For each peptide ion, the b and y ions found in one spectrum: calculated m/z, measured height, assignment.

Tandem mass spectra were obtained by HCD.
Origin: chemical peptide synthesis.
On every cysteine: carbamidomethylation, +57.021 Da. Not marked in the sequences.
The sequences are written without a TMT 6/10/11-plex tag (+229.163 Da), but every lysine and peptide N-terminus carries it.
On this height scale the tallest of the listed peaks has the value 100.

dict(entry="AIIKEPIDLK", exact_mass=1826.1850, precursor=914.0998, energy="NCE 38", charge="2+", data={301.207: (42.0, "b1"), 376.276: (51.0, "y1"), 414.291: (51.0, "b2"), 489.360: (100.0, "y2"), 507.342: (8.0, "b5++"), 527.375: (32.0, "b3"), 604.387: (25.0, "y3"), 650.916: (9.0, "y7++"), 669.924: (28.0, "b8++"), 707.458: (10.0, "y8++"), 726.466: (5.0, "b9++"), 764.000: (12.0, "y9++"), 814.524: (70.0, "y5"), 884.633: (40.0, "b4"), 943.566: (20.0, "y6"), 1013.676: (57.0, "b5"), 1223.813: (5.0, "b7"), 1300.824: (14.0, "y7"), 1338.840: (35.0, "b8"), 1413.908: (9.0, "y8"), 1451.924: (6.0, "b9"), 1526.992: (7.0, "y9")})

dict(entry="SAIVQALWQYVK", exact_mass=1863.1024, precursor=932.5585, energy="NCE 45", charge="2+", data={317.202: (46.0, "b1"), 376.276: (34.0, "y1"), 388.239: (100.0, "b2"), 475.344: (17.0, "y2"), 501.323: (83.0, "b3"), 600.392: (45.0, "b4"), 638.407: (13.0, "y3"), 728.450: (46.0, "b5"), 766.466: (6.0, "y4"), 799.488: (33.0, "b6"), 912.572: (12.0, "b7"), 952.545: (3.0, "y5"), 1065.629: (1.0, "y6")})

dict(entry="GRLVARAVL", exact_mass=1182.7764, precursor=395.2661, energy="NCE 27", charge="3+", data={132.102: (74.1, "y1"), 222.150: (100.0, "b2++"), 231.170: (8.6, "y2"), 278.692: (8.6, "b3++"), 287.192: (3.4, "b1"), 328.226: (17.2, "b4++"), 363.745: (10.3, "b5++"), 371.253: (3.4, "y7++"), 441.795: (3.4, "b6++"), 458.309: (8.6, "y4"), 526.848: (1.7, "b8++"), 529.346: (43.1, "y5"), 628.414: (17.2, "y6"), 741.498: (15.5, "y7")})

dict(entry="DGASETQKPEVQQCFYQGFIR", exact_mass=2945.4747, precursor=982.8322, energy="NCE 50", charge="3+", data={175.119: (83.0, "y1"), 288.203: (13.0, "y2"), 345.197: (100.0, "b1"), 402.219: (77.0, "b2"), 435.271: (4.0, "y3"), 473.256: (72.0, "b3"), 492.293: (18.0, "y4"), 560.288: (66.0, "b4"), 620.352: (9.0, "y5"), 638.351: (24.0, "b8++"), 689.330: (76.0, "b5"), 751.399: (19.0, "b10++"), 783.415: (11.0, "y6"), 790.378: (33.0, "b6"), 864.962: (5.0, "b12++"), 918.437: (32.0, "b7"), 930.483: (11.0, "y7"), 1218.572: (5.0, "y9"), 1346.631: (7.0, "y10"), 1445.699: (5.0, "y11")})

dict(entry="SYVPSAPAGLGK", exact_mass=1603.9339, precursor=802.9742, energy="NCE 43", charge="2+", data={317.202: (64.0, "b1"), 376.276: (14.0, "y1"), 386.250: (2.0, "y6++"), 433.297: (30.0, "y2"), 480.266: (100.0, "b2"), 546.381: (7.0, "y3"), 579.334: (43.0, "b3"), 603.403: (19.0, "y4"), 674.440: (6.0, "y5"), 676.387: (2.0, "b4"), 763.419: (7.0, "b5"), 771.493: (39.0, "y6"), 834.456: (5.0, "b6"), 842.530: (7.0, "y7"), 929.562: (4.0, "y8"), 1026.615: (18.0, "y9")})

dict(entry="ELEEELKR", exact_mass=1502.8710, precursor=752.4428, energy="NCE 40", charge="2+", data={175.119: (83.0, "y1"), 359.213: (100.0, "b1"), 472.297: (28.0, "b2"), 532.377: (5.0, "y2"), 573.340: (23.0, "y7++"), 601.339: (52.0, "b3"), 645.461: (19.0, "y3"), 730.382: (40.0, "b4"), 774.503: (18.0, "y4"), 859.425: (59.0, "b5"), 903.546: (18.0, "y5"), 972.509: (20.0, "b6"), 1032.589: (11.0, "y6"), 1145.673: (24.0, "y7")})

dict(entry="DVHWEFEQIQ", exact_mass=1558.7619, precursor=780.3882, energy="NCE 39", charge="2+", data={147.076: (26.0, "y1"), 260.160: (9.0, "y2"), 345.197: (26.0, "b1"), 444.266: (32.0, "b2"), 448.727: (90.0, "b5++"), 522.261: (29.0, "b6++"), 581.324: (100.0, "b3"), 586.782: (24.0, "b7++"), 650.812: (7.0, "b8++"), 767.404: (17.0, "b4"), 896.446: (21.0, "b5"), 1043.515: (6.0, "b6"), 1172.557: (5.0, "b7"), 1300.616: (1.0, "b8")})

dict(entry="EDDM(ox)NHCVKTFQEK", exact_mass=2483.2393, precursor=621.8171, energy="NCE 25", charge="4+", data={494.206: (33.3, "b6++"), 574.221: (33.3, "b7++"), 589.267: (33.3, "b3"), 619.879: (33.3, "y6++"), 632.667: (33.3, "y11+++"), 669.413: (66.7, "y7++"), 671.010: (33.3, "y12+++"), 749.429: (100.0, "y8++")})

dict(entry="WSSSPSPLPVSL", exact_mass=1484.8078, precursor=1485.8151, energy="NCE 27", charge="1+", data={415.255: (16.0, "y4"), 416.250: (9.0, "b1"), 503.282: (9.0, "b2"), 590.314: (12.0, "b3"), 625.392: (12.0, "y6"), 677.346: (44.0, "b4"), 774.398: (1.0, "b5"), 809.477: (33.0, "y8"), 861.430: (46.0, "b6"), 896.509: (10.0, "y9"), 958.483: (1.0, "b7"), 983.541: (3.0, "y10"), 1070.573: (8.0, "y11"), 1071.567: (100.0, "b8"), 1168.620: (2.0, "b9"), 1267.688: (38.0, "b10"), 1354.720: (19.0, "b11")})

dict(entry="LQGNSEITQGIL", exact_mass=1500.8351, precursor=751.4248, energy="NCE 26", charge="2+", data={245.186: (6.2, "y2"), 302.207: (3.1, "y3"), 343.254: (6.2, "b1"), 430.266: (6.2, "y4"), 471.313: (6.2, "b2"), 531.314: (9.4, "y5"), 642.377: (12.5, "b4"), 729.409: (12.5, "b5"), 858.452: (75.0, "b6"), 971.536: (100.0, "b7"), 1072.584: (40.6, "b8"), 1200.642: (18.7, "b9"), 1257.664: (62.5, "b10")})

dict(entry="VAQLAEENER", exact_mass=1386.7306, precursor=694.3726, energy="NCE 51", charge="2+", data={175.119: (89.0, "y1"), 304.162: (14.0, "y2"), 329.239: (71.0, "b1"), 400.276: (71.0, "b2"), 418.204: (14.0, "y3"), 528.334: (100.0, "b3"), 547.247: (9.0, "y4"), 641.418: (27.0, "b4"), 676.290: (2.0, "y5"), 712.456: (10.0, "b5"), 747.327: (3.0, "y6"), 841.498: (3.0, "b6"), 860.411: (2.0, "y7")})

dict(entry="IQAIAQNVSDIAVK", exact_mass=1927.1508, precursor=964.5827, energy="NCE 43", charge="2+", data={343.254: (67.0, "b1"), 376.276: (72.0, "y1"), 471.313: (100.0, "b2"), 475.344: (34.0, "y2"), 542.350: (100.0, "b3"), 546.381: (32.0, "y3"), 655.434: (52.0, "b4"), 659.465: (24.0, "y4"), 726.471: (27.0, "b5"), 774.492: (5.0, "y5"), 854.530: (15.0, "b6"), 861.524: (11.0, "y6"), 960.593: (3.0, "y7"), 968.573: (13.0, "b7"), 1067.641: (5.0, "b8"), 1074.636: (3.0, "y8"), 1154.673: (1.0, "b9"), 1202.694: (1.0, "y9"), 1269.700: (9.0, "b10"), 1273.731: (4.0, "y10"), 1382.784: (2.0, "b11"), 1453.821: (1.0, "b12")})

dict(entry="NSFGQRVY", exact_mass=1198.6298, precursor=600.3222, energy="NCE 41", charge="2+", data={182.081: (22.0, "y1"), 281.150: (11.0, "y2"), 344.213: (45.0, "b1"), 431.245: (79.0, "b2"), 437.251: (15.0, "y3"), 460.251: (77.0, "b6++"), 565.309: (9.0, "y4"), 578.314: (95.0, "b3"), 622.331: (20.0, "y5"), 635.335: (100.0, "b4"), 763.394: (89.0, "b5"), 769.399: (24.0, "y6"), 856.431: (50.0, "y7")})

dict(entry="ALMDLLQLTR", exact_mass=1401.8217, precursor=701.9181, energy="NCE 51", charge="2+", data={175.119: (30.0, "y1"), 276.167: (5.0, "y2"), 301.207: (35.0, "b1"), 389.251: (4.0, "y3"), 414.291: (21.0, "b2"), 545.332: (11.0, "b3"), 630.393: (1.0, "y5"), 660.359: (100.0, "b4"), 743.477: (9.0, "y6"), 773.443: (17.0, "b5"), 858.504: (2.0, "y7"), 886.527: (3.0, "b6"), 1102.629: (1.0, "y9")})